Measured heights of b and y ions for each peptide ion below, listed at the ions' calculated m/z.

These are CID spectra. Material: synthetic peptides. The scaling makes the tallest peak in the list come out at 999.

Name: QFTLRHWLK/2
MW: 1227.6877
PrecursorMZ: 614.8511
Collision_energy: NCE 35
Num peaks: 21
260.197 186 y2
276.134 132 b2
292.171 25 y4(2+)
370.222 198 y5(2+)
377.182 74 b3
392.217 6 b6(2+)
446.276 92 y3
477.288 196 y7(2+)
485.256 229 b7(2+)
490.266 63 b4
541.798 559 b8(2+)
550.822 438 y8(2+)
583.335 999 y4
646.367 203 b5
739.436 83 y5
783.426 194 b6
852.520 90 y6
953.568 203 y7
969.505 229 b7
1082.589 262 b8
1100.636 124 y8

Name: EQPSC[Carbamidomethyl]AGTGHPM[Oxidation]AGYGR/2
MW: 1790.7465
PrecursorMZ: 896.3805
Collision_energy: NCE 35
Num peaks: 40
258.108 3 b2
355.161 1 b3
395.204 8 y3
442.193 2 b4
452.225 40 y4
481.219 1 y9(2+)
523.262 31 y5
531.743 2 y10(2+)
560.254 3 y11(2+)
561.735 1 b11(2+)
595.772 7 y12(2+)
602.224 6 b5
635.253 5 b12(2+)
670.298 12 y6
670.772 12 b13(2+)
673.261 13 b6
675.788 31 y13(2+)
699.282 1 b14(2+)
719.304 5 y14(2+)
730.282 10 b7
767.350 999 y7
767.830 999 y15(2+)
780.814 1 b15(2+)
831.330 38 b8
831.859 38 y16(2+)
904.409 34 y8
961.431 80 y9
1025.411 220 b10
1062.479 28 y10
1119.500 90 y11
1122.463 7 b11
1190.537 61 y12
1269.499 11 b12
1340.536 20 b13
1350.568 26 y13
1397.557 6 b14
1437.600 9 y14
1534.653 60 y15
1560.621 16 b15
1617.642 3 b16

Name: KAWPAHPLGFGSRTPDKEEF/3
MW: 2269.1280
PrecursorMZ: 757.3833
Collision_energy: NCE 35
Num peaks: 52
242.139 1 b4(2+)
295.129 5 y2
334.150 4 y5(2+)
346.187 14 b6(2+)
386.219 68 b3
394.714 7 b7(2+)
424.171 8 y3
433.201 3 y7(2+)
451.256 28 b8(2+)
479.767 20 b9(2+)
483.271 9 b4
511.251 6 y8(2+)
552.266 66 y4
553.301 33 b10(2+)
554.309 36 b5
583.278 13 y10(2+)
625.327 18 b12(2+)
656.812 12 y11(2+)
667.293 22 y5
685.323 102 y12(2+)
691.367 479 b6
764.346 17 y6
788.420 12 b7
790.391 280 y14(2+)
802.428 6 b15(2+)
858.921 98 y15(2+)
859.942 237 b16(2+)
865.394 18 y7
894.439 59 y16(2+)
901.504 12 b8
923.989 147 b17(2+)
942.966 999 y17(2+)
958.526 6 b9
988.510 130 b18(2+)
1021.495 7 y8
1036.005 262 y18(2+)
1053.032 21 b19(2+)
1071.524 319 y19(2+)
1105.594 5 b10
1108.527 6 y9
1162.616 2 b11
1165.548 26 y10
1249.648 1 b12
1312.617 10 y11
1369.638 28 y12
1405.749 1 b13
1482.722 9 y13
1506.796 1 b14
1579.775 40 y14
1716.834 1 y15
1718.876 1 b16
1884.924 1 y17

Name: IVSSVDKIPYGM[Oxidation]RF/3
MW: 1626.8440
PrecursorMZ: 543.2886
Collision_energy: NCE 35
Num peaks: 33
166.086 4 y1
213.160 125 b2
235.115 4 y3(2+)
263.626 4 y4(2+)
300.192 15 b3
322.187 4 y2
345.157 2 y5(2+)
365.211 3 b7(2+)
387.224 7 b4
393.684 302 y6(2+)
421.753 27 b8(2+)
450.226 20 y7(2+)
469.223 13 y3
470.279 37 b9(2+)
486.292 35 b5
526.244 50 y4
551.811 8 b10(2+)
571.787 137 y9(2+)
580.322 3 b11(2+)
601.319 3 b6
621.321 74 y10(2+)
664.837 44 y11(2+)
689.308 31 y5
708.353 999 y12(2+)
729.414 33 b7
731.890 18 b13(2+)
757.887 62 y13(2+)
786.360 94 y6
842.498 142 b8
899.444 3 y7
939.551 1 b9
1027.539 1 y8
1102.614 1 b10

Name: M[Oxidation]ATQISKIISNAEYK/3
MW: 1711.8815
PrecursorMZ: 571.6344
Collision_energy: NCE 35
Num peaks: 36
219.080 150 b2
220.113 14 y3(2+)
310.176 235 y2
320.127 39 b3
356.169 63 y6(2+)
388.702 116 b7(2+)
412.711 146 y7(2+)
439.219 71 y3
445.244 264 b8(2+)
448.186 45 b4
469.253 70 y8(2+)
501.786 155 b9(2+)
510.256 91 y4
533.301 103 y9(2+)
545.302 148 b10(2+)
561.270 131 b5
576.817 32 y10(2+)
602.324 17 b11(2+)
624.299 169 y5
633.359 204 y11(2+)
637.842 73 b12(2+)
648.302 63 b6
697.388 308 y12(2+)
702.364 128 b13(2+)
711.331 999 y6
747.912 630 y13(2+)
776.397 166 b7
783.430 180 y14(2+)
783.895 180 b14(2+)
824.415 334 y7
889.481 217 b8
937.499 83 y8
1002.565 27 b9
1089.597 4 b10
1203.640 2 b11
1393.769 1 y12

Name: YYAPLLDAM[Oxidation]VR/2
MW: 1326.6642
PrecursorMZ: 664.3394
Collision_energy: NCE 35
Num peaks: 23
274.187 9 y2
304.147 1 y5(2+)
327.134 318 b2
398.171 296 b3
417.231 3 y7(2+)
421.223 20 y3
465.758 486 y8(2+)
492.260 63 y4
495.224 7 b4
501.276 542 y9(2+)
582.808 11 y10(2+)
607.287 185 y5
608.308 89 b5
720.371 123 y6
721.392 146 b6
833.455 39 y7
836.419 31 b7
907.456 11 b8
930.508 999 y8
1001.545 294 y9
1054.491 9 b9
1153.560 16 b10
1164.608 4 y10

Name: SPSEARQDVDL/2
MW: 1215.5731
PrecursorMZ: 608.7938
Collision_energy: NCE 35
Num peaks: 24
185.092 7 b2
247.129 190 y2
272.124 8 b3
346.197 14 y3
373.196 10 y6(2+)
401.167 78 b4
436.199 139 b8(2+)
461.224 31 y4
472.204 44 b5
473.235 4 y8(2+)
485.733 203 b9(2+)
516.751 22 y9(2+)
543.247 999 b10(2+)
565.278 136 y10(2+)
589.283 35 y5
628.305 48 b6
745.384 79 y6
756.363 37 b7
816.421 82 y7
871.390 78 b8
945.464 24 y8
970.459 298 b9
1032.496 46 y9
1085.486 47 b10

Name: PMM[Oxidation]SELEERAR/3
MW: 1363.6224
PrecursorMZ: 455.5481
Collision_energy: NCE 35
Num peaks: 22
175.119 34 y1
229.101 142 b2
246.156 17 y2
266.154 418 y4(2+)
330.675 26 y5(2+)
376.136 83 b3
387.217 335 y6(2+)
402.257 31 y3
463.168 5 b4
495.254 430 y8(2+)
531.300 21 y4
560.244 98 b9(2+)
568.772 969 y9(2+)
592.211 73 b5
595.763 30 b10(2+)
634.292 999 y10(2+)
660.342 15 y5
705.295 23 b6
773.426 34 y6
834.337 50 b7
902.469 1 y7
963.380 7 b8

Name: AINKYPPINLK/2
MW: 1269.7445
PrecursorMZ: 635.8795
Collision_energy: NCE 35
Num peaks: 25
185.128 9 b2
260.197 7 y2
299.171 63 b3
341.218 2 y6(2+)
344.195 1 b6(2+)
374.240 28 y3
427.266 174 b4
449.263 2 b8(2+)
486.797 14 y8(2+)
487.324 9 y4
506.285 9 b9(2+)
543.819 204 y9(2+)
562.827 34 b10(2+)
584.377 45 y5
590.330 381 b5
600.361 22 y10(2+)
681.429 999 y6
687.382 19 b6
784.435 2 b7
844.493 533 y7
897.519 33 b8
972.588 72 y8
1011.562 27 b9
1086.631 38 y9
1124.646 43 b10

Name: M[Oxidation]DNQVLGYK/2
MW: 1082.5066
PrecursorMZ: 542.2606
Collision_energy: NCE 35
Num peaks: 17
263.070 74 b2
290.179 318 y5(2+)
310.176 122 y2
354.208 22 y6(2+)
367.198 999 y3
377.113 85 b3
411.229 31 y7(2+)
480.282 642 y4
505.171 160 b4
579.350 247 y5
604.240 163 b5
707.409 290 y6
717.324 184 b6
774.345 50 b7
821.452 260 y7
936.479 127 y8
937.408 155 b8

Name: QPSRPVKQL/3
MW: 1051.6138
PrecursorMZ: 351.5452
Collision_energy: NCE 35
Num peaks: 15
132.102 99 y1
235.130 3 b4(2+)
244.166 15 y4(2+)
260.160 20 y2
292.692 833 y5(2+)
313.151 128 b3
333.190 191 b6(2+)
370.742 999 y6(2+)
388.255 558 y3
397.238 5 b7(2+)
414.259 246 y7(2+)
461.267 290 b8(2+)
487.324 76 y4
584.377 586 y5
665.373 3 b6

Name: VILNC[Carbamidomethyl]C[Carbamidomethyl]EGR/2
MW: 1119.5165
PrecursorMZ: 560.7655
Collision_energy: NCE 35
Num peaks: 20
175.119 14 y1
213.160 268 b2
232.140 63 y2
261.110 3 y4(2+)
326.244 118 b3
341.126 20 y5(2+)
361.183 58 y3
398.147 27 y6(2+)
440.287 61 b4
454.689 999 y7(2+)
511.231 119 y8(2+)
521.214 142 y4
600.317 54 b5
681.244 235 y5
760.348 20 b6
795.287 646 y6
889.391 34 b7
908.371 938 y7
946.412 16 b8
1021.455 8 y8

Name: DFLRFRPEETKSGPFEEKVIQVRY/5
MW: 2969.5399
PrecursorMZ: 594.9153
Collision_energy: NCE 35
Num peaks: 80
169.595 1 y2(2+)
182.081 10 y1
266.648 4 b4(2+)
279.157 5 b6(3+)
283.158 5 y4(2+)
302.524 5 y7(3+)
311.508 5 b7(3+)
338.182 34 y2
339.700 24 y5(2+)
340.182 33 b5(2+)
345.538 3 y8(3+)
354.522 3 b8(3+)
376.187 3 b3
388.552 2 y9(3+)
397.537 6 b9(3+)
431.219 8 b10(3+)
437.575 168 y10(3+)
453.282 26 y7(2+)
466.759 11 b7(2+)
488.933 22 y12(3+)
517.803 52 y8(2+)
517.944 52 y13(3+)
521.935 5 b13(3+)
531.280 67 b8(2+)
532.288 47 b4
554.286 21 b14(3+)
560.642 28 y14(3+)
565.309 487 y4
582.325 36 y9(2+)
594.325 15 y15(3+)
595.801 51 b9(2+)
603.309 182 b15(3+)
637.339 56 y16(3+)
646.323 156 b16(3+)
646.325 156 b10(2+)
655.859 143 y10(2+)
678.393 453 y5
679.356 205 b5
680.353 88 y17(3+)
689.337 116 b17(3+)
704.385 134 y11(2+)
710.373 190 b11(2+)
712.704 102 y18(3+)
732.896 999 y12(2+)
753.889 37 b12(2+)
776.412 183 y13(2+)
777.462 217 y6
782.399 143 b13(2+)
813.760 9 y20(3+)
835.457 26 b6
840.459 20 y14(2+)
845.439 11 b21(3+)
865.794 7 y21(3+)
878.462 8 b22(3+)
890.983 17 y15(2+)
903.489 10 y22(3+)
904.460 29 b15(2+)
905.557 36 y7
930.496 2 b23(3+)
932.510 2 b7
952.512 3 y23(3+)
955.505 12 y16(2+)
968.981 60 b16(2+)
1020.026 9 y17(2+)
1033.503 77 b17(2+)
1034.599 55 y8
1061.553 5 b8
1068.552 2 y18(2+)
1097.550 4 b18(2+)
1146.603 1 y19(2+)
1147.084 1 b19(2+)
1163.642 6 y9
1190.595 1 b9
1203.626 1 b20(2+)
1291.643 1 b10
1310.710 2 y10
1354.730 1 y22(2+)
1407.763 1 y11
1419.738 1 b11
1464.785 1 y12

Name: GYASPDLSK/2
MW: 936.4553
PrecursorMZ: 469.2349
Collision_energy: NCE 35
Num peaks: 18
147.113 4 y1
221.092 417 b2
234.145 18 y2
280.158 8 y5(2+)
292.129 223 b3
323.674 2 y6(2+)
347.229 12 y3
359.193 22 y7(2+)
379.161 167 b4
440.724 12 y8(2+)
462.256 8 y4
476.214 1 b5
559.309 288 y5
591.241 6 b6
646.341 519 y6
704.325 24 b7
717.378 999 y7
791.357 12 b8